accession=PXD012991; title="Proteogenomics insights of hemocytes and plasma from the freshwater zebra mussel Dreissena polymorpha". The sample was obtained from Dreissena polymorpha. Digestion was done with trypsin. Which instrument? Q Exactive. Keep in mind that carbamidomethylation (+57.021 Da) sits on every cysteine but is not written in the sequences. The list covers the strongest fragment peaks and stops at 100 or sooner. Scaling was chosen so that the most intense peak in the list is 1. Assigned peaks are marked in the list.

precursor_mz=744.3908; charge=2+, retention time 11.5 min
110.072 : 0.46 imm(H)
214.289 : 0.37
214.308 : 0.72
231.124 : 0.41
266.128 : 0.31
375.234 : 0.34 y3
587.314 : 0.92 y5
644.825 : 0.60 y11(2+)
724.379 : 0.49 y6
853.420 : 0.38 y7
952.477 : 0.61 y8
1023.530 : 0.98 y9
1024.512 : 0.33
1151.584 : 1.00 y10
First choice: AKHQAVEHPDVTR - 0.99
Molecular formula: C63H102N22O20 | Backbone bonds with an ion: 8 of 12 | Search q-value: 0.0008 | Source protein: Microsomal glutathione S-transferase 1 (DPMN_103312, A0A9D4JZ27) | Residues: 55-67 | Species: Dreissena polymorpha | Observed mass: 1486.767 Da